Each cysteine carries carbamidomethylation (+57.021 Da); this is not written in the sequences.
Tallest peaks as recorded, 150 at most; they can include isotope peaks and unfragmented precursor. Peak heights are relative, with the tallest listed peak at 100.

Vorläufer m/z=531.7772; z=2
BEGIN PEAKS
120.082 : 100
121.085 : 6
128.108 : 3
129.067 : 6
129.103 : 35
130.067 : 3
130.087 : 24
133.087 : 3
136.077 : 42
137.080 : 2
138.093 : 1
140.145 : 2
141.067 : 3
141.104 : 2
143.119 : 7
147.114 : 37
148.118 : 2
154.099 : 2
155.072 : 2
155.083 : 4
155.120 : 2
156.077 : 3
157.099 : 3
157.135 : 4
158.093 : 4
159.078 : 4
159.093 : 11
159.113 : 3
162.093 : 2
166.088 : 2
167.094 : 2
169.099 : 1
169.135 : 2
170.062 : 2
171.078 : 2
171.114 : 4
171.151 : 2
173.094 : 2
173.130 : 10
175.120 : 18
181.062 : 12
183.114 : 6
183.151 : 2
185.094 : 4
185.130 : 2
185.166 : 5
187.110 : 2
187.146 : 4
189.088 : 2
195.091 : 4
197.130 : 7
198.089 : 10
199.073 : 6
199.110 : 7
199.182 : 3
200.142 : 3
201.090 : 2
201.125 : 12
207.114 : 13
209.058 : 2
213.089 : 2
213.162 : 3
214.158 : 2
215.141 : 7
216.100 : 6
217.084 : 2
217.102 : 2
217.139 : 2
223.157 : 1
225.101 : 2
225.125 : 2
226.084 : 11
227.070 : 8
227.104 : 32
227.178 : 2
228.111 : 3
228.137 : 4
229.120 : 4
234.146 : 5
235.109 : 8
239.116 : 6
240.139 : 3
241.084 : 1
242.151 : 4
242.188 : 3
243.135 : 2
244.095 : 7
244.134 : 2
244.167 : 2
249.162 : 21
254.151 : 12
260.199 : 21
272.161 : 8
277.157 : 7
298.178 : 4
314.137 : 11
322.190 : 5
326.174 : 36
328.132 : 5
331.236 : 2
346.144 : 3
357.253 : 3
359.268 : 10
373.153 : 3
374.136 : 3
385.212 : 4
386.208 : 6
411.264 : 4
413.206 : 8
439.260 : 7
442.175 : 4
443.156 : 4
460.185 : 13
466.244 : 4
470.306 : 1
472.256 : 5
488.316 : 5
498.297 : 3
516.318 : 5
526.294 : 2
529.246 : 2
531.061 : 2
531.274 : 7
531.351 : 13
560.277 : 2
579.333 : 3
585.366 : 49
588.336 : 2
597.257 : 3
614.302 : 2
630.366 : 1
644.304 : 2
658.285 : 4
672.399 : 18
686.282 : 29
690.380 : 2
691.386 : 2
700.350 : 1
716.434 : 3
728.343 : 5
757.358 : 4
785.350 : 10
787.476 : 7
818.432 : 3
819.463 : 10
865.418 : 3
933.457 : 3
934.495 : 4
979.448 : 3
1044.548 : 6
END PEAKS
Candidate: QDFSPEVLK
Probability: 99%
Other possibilities: none in contention
Mass error: +0.5 ppm | Intensity explained: 46% | Bonds covered: 8 of 8 | Residues whose order the peaks leave open: none
Annotation: imm(F) = 120.082; y5 = 585.366; y1 = 147.114; PEV internal = 326.174; y1-H2O = 129.103; b6-H2O = 686.282; y1-NH3 = 130.087; y2 = 260.199; y6 = 672.399; b4-H2O = 460.185; b2-H2O = 226.084; SPE internal = 314.137; y3 = 359.268; b7-H2O = 785.350; y7 = 819.463; SPEV internal = 413.206; b2-NH3 = 227.070; PEVL internal = 439.260; b2 = 244.095; imm(F) iso1 = 121.085; a2 = 216.100; y4 = 488.316; y8 = 934.495; b3-H2O = 373.153; b3-NH3 = 374.136; y2-H2O = 242.188; a2 iso1 = 217.102; y1 iso1 = 148.118; y4-H2O = 470.306

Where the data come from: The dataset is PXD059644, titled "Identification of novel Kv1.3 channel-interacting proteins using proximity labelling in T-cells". Sample organism: Homo sapiens. Sample details: strain: Jurkat clone E6-1; material: cells; medium: RPMI-1640 with 10% FBS. The enzyme used for digestion was trypsin. Which instrument? Q Exactive. These are deconvoluted peaks, so an ion of higher charge, the precursor included, can appear at its 1+ m/z.